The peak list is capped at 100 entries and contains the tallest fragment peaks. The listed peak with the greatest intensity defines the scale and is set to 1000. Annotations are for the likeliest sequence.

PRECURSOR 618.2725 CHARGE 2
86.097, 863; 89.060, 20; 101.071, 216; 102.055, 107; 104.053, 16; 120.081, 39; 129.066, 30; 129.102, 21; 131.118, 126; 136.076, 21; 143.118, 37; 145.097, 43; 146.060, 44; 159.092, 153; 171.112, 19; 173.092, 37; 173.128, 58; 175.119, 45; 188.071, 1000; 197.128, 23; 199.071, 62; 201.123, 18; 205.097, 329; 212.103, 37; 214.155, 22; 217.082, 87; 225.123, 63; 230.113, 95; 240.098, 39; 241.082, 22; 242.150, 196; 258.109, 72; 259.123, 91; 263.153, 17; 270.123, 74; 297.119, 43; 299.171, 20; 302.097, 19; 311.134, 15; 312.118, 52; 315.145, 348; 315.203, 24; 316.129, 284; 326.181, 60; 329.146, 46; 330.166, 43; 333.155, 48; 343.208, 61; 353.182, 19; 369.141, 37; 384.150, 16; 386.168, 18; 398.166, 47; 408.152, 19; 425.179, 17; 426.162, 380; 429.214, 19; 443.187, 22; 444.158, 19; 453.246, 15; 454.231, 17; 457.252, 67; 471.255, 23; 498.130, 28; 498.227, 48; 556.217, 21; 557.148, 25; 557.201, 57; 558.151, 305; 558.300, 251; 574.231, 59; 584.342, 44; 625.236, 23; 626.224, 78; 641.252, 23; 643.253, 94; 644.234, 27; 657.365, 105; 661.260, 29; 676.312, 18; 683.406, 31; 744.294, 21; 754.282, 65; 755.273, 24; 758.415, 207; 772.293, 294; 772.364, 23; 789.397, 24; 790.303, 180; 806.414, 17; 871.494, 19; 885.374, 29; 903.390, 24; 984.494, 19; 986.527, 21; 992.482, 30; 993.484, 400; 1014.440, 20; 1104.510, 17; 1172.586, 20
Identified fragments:
205.097	y1 +W
333.155	y2 +Q
258.109	b2 +QE
329.146	b3 +A
386.168	b4 +G
443.187	b5 +G
574.231	b6 +M
661.260	b7 +S
790.303	b8 +E
903.390	b9 +L
315.145	y2-18
316.129	y2-17
429.214	y3-17
240.098	b2-18
241.082	b2-17
311.134	b3-18
312.118	b3-17
369.141	b4-17
425.179	b5-18
426.162	b5-17
556.217	b6-18
557.201	b6-17
643.253	b7-18
644.234	b7-17
772.293	b8-18
885.374	b9-18
101.071	a1
230.113	a2
129.066	internal AG
199.071	internal SE-18
214.155	internal LQ-28
217.082	internal SE
242.150	internal LQ
330.166	internal SEL
86.097	L/I immonium
102.055	E immonium
104.053	M immonium
159.092	W immonium
ID: QEAGGMSELQW - 99%
Chemical formula: C52H78N14O19S
Matched intensity: 51%
Measured neutral mass: 1234.530 Da

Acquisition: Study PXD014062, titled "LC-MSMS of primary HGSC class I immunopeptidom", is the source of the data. This one is from Homo sapiens. Survey of the MHC class I immunopeptidome of primary high-grade serous ovarian cancer tumors to find tumor-specific antigens, including those from non-exonic and aberrantly expressed sequences. Each tumor was analysed separately, with some tumors injected twice; there are no treatment or control groups. Conditions of this sample: material: ovarian tumor tissue; clinical group: high-grade serous ovarian carcinoma; extract: MHC class I immunoprecipitated peptides (W6/32). The peptides under study were measured in the absence of a protease digestion step. Acquired on Q Exactive HF.